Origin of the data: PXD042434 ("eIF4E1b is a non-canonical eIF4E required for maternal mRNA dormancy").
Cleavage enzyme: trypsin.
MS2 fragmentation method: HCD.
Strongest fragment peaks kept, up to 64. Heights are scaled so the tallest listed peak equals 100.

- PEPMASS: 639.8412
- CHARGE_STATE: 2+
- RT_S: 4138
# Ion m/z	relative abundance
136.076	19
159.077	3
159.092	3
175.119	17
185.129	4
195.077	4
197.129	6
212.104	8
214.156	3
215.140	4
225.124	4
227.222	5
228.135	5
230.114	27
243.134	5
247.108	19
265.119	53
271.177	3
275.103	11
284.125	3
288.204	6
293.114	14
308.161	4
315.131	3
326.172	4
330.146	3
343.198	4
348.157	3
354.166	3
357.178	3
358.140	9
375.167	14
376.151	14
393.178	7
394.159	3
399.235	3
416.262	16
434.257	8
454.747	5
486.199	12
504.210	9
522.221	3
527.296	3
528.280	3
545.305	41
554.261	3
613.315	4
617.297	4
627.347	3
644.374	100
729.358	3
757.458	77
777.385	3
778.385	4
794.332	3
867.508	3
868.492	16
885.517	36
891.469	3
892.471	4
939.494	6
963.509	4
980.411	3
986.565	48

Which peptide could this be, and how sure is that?
EYTQIVEQLR
Estimated confidence: very strong, 99%

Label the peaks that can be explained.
{"644.374": "y5", "757.458": "y6", "265.119": "a2", "986.565": "y8", "545.305": "y4", "885.517": "y7", "230.114": "int TQ", "136.076": "Y immonium", "175.119": "y1", "416.262": "y3", "868.492": "y7-NH3", "376.151": "b3-H2O", "375.167": "int YTQ-H2O", "293.114": "b2", "275.103": "b2-H2O", "504.210": "b4-H2O", "212.104": "int TQ-H2O", "434.257": "y7-H2O(2+)", "393.178": "int YTQ", "288.204": "y2", "343.198": "int TQI", "617.297": "b5-H2O", "522.221": "b4", "627.347": "y5-NH3", "867.508": "y7-H2O", "527.296": "y4-H2O", "357.178": "int VEQ", "399.235": "y3-NH3", "528.280": "y4-NH3", "394.159": "b3", "271.177": "y2-NH3"}

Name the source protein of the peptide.
Very low-density lipoprotein receptor (vldlr, A0A8M2B1M8), residues 456 to 465.

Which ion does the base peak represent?
At m/z 644.374: y5, corresponding to the last 5 residues (VEQLR), charge 1+.

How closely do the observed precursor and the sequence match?
Calculated m/z 639.8381 implies an error of +4.9 ppm.